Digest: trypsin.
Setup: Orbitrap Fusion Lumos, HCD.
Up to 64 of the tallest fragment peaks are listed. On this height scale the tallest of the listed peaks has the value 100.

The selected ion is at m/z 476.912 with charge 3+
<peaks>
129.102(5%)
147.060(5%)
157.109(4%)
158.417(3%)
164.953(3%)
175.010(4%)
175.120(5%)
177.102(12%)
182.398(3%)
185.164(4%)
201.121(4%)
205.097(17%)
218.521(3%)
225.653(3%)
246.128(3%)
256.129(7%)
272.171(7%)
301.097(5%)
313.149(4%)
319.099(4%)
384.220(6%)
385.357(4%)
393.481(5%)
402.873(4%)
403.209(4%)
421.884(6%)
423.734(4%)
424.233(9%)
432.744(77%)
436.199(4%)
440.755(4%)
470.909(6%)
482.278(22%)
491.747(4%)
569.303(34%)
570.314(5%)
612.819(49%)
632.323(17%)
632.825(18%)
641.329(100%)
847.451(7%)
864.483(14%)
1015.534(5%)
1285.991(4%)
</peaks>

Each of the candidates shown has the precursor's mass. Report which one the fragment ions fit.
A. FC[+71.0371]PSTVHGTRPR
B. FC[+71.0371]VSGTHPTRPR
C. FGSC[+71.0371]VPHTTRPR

Option C. The b and y ions that match come to 3 for A, 5 for B and 10 for C.

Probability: 0.90
Interpreted peaks: 157.109 = y1-H2O, 175.120 = y1, 177.102 = a2, 205.097 = b2, 272.171 = y2, 384.220 = y6^2+, 424.233 = y7-NH3^2+, 432.744 = y7^2+, 470.909 = parent-H2O^3+, 482.278 = y8^2+, 569.303 = y9^2+, 612.819 = y10^2+, 632.323 = y11-H2O^2+, 632.825 = y11-H2O^2+ isotope, 641.329 = y11^2+, 847.451 = y7-NH3, 864.483 = y7